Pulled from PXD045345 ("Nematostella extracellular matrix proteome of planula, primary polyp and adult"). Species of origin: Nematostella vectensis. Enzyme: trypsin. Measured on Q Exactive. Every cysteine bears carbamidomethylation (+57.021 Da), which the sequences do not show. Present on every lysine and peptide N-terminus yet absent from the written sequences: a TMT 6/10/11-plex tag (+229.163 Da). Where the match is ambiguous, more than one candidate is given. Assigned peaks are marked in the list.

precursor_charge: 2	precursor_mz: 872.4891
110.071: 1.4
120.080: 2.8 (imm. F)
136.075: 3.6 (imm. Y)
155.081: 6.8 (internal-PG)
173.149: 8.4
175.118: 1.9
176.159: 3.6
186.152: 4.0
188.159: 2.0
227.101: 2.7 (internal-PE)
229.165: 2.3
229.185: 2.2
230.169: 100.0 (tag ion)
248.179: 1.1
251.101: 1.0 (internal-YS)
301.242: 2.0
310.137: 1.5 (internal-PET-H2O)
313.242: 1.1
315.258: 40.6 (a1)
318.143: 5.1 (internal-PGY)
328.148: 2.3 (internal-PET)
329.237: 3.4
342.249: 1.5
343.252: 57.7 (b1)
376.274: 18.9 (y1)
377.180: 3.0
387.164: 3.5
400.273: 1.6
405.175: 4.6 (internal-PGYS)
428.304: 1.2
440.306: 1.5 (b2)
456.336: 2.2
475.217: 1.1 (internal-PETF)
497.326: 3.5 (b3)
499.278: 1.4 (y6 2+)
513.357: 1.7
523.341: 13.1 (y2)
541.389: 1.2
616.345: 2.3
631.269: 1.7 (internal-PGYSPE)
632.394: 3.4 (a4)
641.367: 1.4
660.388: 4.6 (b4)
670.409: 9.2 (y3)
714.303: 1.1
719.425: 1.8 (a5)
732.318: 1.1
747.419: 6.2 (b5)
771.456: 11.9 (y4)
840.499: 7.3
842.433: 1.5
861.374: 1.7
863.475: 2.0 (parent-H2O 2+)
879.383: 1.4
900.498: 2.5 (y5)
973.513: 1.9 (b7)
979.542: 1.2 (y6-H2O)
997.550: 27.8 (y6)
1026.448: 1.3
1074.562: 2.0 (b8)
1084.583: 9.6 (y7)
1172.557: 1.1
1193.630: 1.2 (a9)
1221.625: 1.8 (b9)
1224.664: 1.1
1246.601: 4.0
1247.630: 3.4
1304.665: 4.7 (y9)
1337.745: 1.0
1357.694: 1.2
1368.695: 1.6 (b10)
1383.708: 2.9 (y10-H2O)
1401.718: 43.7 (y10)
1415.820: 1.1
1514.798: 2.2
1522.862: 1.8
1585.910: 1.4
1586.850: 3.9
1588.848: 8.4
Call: LPGYSPETFFK (very high)
Modifications: only the fixed ones
Elemental formula: C79[13C]8H128N14[15N]2O21
Precursor mass error: -0.7 ppm
Cleavages seen: 10 of 10
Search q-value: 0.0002
Protein match: Vitellogenin (NEMVEDRAFT_v1g205229, A7S177)
Species: Nematostella vectensis
Precursor neutral mass: 1742.964 Da
Residues the ladder does not order: none